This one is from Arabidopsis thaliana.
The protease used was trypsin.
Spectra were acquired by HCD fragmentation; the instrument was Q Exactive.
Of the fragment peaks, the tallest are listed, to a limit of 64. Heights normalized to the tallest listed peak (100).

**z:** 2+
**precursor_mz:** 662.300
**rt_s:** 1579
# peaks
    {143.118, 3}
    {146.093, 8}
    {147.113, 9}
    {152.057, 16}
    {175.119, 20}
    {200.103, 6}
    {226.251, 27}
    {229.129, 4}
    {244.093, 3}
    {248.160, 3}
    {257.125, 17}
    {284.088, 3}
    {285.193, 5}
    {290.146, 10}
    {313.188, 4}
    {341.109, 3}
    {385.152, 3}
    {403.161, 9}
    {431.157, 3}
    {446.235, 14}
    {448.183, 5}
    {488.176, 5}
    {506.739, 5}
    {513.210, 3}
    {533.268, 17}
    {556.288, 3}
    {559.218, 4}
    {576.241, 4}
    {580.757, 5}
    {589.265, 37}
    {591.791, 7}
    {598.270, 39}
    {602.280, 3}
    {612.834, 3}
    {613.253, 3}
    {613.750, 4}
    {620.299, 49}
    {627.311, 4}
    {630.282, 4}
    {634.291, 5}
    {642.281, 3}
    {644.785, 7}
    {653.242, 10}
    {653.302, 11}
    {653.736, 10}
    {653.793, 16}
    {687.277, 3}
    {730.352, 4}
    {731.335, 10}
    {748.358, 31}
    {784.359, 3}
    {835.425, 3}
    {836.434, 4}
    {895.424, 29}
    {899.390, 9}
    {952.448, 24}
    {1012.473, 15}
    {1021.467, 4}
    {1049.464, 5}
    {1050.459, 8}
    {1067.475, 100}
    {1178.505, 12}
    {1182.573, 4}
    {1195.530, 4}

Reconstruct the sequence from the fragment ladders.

For precursor m/z 662.300 and charge 2+: neutral mass 1322.585 Da.

y ladder, read from the C-terminal end, beginning with water plus a proton (19.018):
y1 175.119: +156.101 = R
y2 290.146: +115.027 = D
y 446.235: +156.089 = tentatively R, or G + V, order unknown
y 533.268: +87.033 = S
y 620.299: +87.031 = S
y 748.358: +128.059 = Q
y 895.424: +147.066 = F
y 952.448: +57.024 = G
y 1067.475: +115.027 = tentatively D
y 1195.530: +128.055 = Q
Gap between the last y ion and the whole peptide (MH+): 128.06 = tentatively Q, or A + G, order unknown

b-ion ladder, read starting at the N-terminus, from a single proton (1.007):
b 257.125: +256.118 = tentatively Q + Q
b 576.241: +319.116 = a gap, not read here

So far the sequence reads [128.06 Da]Q[115.027 Da]GFQSS[156.089 Da]DR, with masses in place of the unread parts.

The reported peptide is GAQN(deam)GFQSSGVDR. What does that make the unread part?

- GA: calculated 128.059, observed 128.06
- N(deam): calculated 115.027, observed 115.027
- GV: calculated 156.090, observed 156.089
Whole peptide: calculated 1322.585 Da, measured 1322.585.

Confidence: 0.99
Peaks accounted for:
175.119: y1
200.103: internal AQ
229.129: a3
244.093: internal QN(deam)
257.125: b3
290.146: y2
446.235: y4
448.183: internal QN(deam)GF
533.268: y5
559.218: b6-NH3
576.241: b6
589.265: y11-H2O^2+
598.270: y11^2+
620.299: y6
687.277: b7-NH3
730.352: y7-H2O
731.335: y7-NH3
748.358: y7
895.424: y8
952.448: y9
1049.464: y10-H2O
1067.475: y10
1178.505: y11-NH3
1195.530: y11